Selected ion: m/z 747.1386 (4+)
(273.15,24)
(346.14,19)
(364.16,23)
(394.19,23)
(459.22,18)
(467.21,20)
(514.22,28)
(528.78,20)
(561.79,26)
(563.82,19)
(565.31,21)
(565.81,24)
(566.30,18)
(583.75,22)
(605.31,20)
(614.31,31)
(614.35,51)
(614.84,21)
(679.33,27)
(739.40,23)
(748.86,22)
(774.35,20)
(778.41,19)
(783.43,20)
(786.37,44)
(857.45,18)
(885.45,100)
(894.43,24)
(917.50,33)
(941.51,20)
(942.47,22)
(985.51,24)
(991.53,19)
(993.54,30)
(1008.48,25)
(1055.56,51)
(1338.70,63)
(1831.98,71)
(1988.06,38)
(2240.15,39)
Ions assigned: 565.81 (y11++), 614.35 (y12++ +P), 778.41 (y15++ +SLQ), 1831.98 (y17+ +FE), 1988.06 (y19+ +GV), 273.15 (b2+ +[Carbamidomethyl]-SK), 786.37 (b7+), 885.45 (b8+ +V), 1055.56 (b10+ +IG), 1338.70 (y13-NH3+), 985.51 (y19-H2O++), 514.22 (int PETGE)
Peptide: [Carbamidomethyl]-SKPETGEVIGVFESLQPSDTDLGAKVPK - 30% / SK[Carbamidomethyl]PETGEVIGVFESLQPSDTDLGAKVPK - 10%

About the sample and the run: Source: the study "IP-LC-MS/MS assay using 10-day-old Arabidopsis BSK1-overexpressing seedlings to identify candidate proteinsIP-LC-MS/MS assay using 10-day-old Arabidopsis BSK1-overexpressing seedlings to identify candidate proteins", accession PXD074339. The sample is from Arabidopsis thaliana. Sample conditions: material: seedlings; time: 10 days; extract: anti-GFP immunoprecipitation. The proteins had been digested by trypsin. Mass spectrometer: timsTOF Pro. Fragmentation method: CID.